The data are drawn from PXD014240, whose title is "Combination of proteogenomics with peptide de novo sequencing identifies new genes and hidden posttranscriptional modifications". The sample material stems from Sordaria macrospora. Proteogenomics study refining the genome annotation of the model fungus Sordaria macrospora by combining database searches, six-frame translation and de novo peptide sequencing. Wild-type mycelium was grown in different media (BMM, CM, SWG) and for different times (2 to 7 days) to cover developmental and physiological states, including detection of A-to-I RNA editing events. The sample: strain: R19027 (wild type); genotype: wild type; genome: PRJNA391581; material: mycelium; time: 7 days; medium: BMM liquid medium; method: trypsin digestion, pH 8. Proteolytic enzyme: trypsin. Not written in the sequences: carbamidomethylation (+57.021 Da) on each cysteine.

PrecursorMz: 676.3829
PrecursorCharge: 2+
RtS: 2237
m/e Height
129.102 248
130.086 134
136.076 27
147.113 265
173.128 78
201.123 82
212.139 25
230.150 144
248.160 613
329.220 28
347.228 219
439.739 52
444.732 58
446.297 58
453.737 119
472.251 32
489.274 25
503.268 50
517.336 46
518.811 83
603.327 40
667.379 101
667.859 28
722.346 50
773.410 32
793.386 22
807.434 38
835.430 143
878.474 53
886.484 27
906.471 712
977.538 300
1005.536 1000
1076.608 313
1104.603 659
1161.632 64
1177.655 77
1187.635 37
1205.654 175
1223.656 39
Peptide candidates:
- SLDRYSIAVVTK | 99%
Mods: none; Molecular formula: C60H102N16O19; Precursor mass error: +0.4 ppm; Bond coverage: 9 of 11; Neutral mass: 1350.751 Da; Order taken from the database: S1-L2, Y5-S6
Matched peaks: 129.102 [y1-H2O]; 130.086 [y1-NH3]; 136.076 [imm. Y]; 147.113 [y1]; 173.128 [a2]; 201.123 [b2]; 230.150 [y2-H2O]; 248.160 [y2]; 329.220 [y3-H2O]; 347.228 [y3]; 444.732 [b8-H2O++]; 446.297 [y4]; 453.737 [b8++]; 472.251 [b4]; 503.268 [b9++]; 517.336 [y5]; 518.811 [y9++]; 603.327 [b11++]; 667.379 [prec-H2O++]; 722.346 [b6]; 807.434 [a7]; 835.430 [b7]; 878.474 [a8]; 906.471 [b8]; 977.538 [a9]; 1005.536 [b9]; 1076.608 [a10]; 1104.603 [b10]; 1177.655 [a11]; 1187.635 [b11-H2O]; 1205.654 [b11]